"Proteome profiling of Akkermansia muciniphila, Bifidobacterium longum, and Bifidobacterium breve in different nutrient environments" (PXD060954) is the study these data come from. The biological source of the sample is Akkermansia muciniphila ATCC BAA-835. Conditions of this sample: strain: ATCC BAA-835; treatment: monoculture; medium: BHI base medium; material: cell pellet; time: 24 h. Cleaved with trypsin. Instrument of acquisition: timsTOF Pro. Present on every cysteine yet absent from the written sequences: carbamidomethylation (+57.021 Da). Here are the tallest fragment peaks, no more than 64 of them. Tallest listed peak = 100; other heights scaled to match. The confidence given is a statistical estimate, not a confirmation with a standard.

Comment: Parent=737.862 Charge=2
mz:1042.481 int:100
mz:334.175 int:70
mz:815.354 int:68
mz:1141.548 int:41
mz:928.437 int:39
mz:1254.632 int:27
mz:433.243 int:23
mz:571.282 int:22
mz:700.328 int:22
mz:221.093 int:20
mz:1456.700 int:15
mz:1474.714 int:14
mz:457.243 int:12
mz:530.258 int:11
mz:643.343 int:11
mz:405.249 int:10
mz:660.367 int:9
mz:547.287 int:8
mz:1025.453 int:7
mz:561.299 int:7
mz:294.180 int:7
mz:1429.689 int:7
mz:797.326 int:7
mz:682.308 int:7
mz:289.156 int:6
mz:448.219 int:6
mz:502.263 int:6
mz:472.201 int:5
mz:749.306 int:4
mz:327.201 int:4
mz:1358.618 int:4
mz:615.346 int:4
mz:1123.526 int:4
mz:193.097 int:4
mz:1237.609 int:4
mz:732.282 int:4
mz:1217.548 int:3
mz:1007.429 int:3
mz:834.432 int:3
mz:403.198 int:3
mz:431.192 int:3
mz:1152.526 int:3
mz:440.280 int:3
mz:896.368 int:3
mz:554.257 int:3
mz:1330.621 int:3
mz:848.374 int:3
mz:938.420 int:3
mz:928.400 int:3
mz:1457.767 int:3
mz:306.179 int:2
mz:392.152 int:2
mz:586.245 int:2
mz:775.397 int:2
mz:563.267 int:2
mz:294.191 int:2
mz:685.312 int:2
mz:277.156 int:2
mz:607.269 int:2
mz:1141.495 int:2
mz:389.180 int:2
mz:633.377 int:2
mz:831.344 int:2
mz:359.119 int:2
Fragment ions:
193.097: a2
221.093: b2
277.156: y2-NH3
294.180: y2
306.179: a3
327.201: int LVN
334.175: b3
359.119: int DEN
405.249: a4
433.243: b4
457.243: y3
472.201: int NLDE
530.258: b5-NH3
547.287: b5
554.257: y4-NH3
571.282: y4
643.343: b6-NH3
660.367: b6
700.328: y5
775.397: b7
815.354: y6
928.437: y7
1025.453: y8-NH3
1042.481: y8
1141.548: y9
1237.609: y10-NH3
1254.632: y10
1474.714: prec
ID: GYLVNLDENYFK (prob. 99%)
Modifications: none
Chemical formula: C69H99N15O21
Theoretical neutral mass: 1473.7140 Da
Cleavages seen: 9 of 11
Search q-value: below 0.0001
Protein: Non-specific serine/threonine protein kinase (Amuc_1769, B2UMN1)
Location: 332-343